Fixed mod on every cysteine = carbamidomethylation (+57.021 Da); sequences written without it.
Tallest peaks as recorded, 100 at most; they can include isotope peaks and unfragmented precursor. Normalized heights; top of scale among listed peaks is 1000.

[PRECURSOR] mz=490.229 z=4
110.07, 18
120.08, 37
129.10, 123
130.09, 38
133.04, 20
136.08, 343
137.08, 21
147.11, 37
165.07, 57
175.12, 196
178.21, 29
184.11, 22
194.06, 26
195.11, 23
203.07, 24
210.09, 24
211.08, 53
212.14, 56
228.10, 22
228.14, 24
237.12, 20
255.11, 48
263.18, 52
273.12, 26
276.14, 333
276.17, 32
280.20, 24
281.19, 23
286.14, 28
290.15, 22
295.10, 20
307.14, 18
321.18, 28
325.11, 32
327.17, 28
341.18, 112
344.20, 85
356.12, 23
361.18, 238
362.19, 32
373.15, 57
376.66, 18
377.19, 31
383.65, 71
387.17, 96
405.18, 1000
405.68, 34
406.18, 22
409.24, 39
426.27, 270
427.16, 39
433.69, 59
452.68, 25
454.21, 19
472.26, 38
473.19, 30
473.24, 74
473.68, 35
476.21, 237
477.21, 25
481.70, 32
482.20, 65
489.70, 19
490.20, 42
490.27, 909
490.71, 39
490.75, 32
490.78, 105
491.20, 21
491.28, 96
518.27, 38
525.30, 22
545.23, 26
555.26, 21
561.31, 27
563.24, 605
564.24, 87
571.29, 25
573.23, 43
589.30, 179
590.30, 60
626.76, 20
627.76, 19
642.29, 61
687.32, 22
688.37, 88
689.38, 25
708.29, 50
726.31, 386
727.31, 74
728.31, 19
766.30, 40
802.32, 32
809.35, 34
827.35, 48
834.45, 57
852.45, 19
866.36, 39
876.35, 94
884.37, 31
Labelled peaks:
175.12  y1+
290.15  y2+
361.18  y3+
476.21  y4+
563.24  y5+
726.31  y6+
827.35  y7+
884.37  y8+
276.14  b2+
405.18  b3+
518.27  b4+
589.30  b5+
688.37  b6+
273.12  y2-NH3+
545.23  y5-H2O+
708.29  y6-H2O+
809.35  y7-H2O+
866.36  y8-H2O+
433.69  y8-H2O++
626.76  y12-H2O++
212.14  b2-CH4SO+
341.18  b3-CH4SO+
387.17  b3-H2O+
525.30  b5-CH4SO+
571.29  b5-H2O+
377.19  a3+
490.27  a4+
561.31  a5+
203.07  int. SD
228.14  int. VQ
136.08  imm. Y
137.08  imm. Y 13C
362.19  y3+ 13C
406.18  b3+ 13C
477.21  y4+ 13C
564.24  y5+ 13C
590.30  b5+ 13C
689.38  b6+ 13C
727.31  y6+ 13C
728.31  y6+ 13C2
Interpretation: M(ox)KELAVQSGNGTYSDADR
Match probability: 0.99
Other contenders: none close
Mods: oxidation on M1
Calculated monoisotopic mass: 1956.8847 Da
Intensity explained: 69%
Backbone bonds with an ion: 13 of 17
Residues the ladder does not order: M1-K2, Q7-N10

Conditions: Organism: Borreliella burgdorferi. Sample details: run type: fraction series; strain: B31-5A4; extract: total proteome, high pH reversed-phase fractionation; fraction: fraction 9.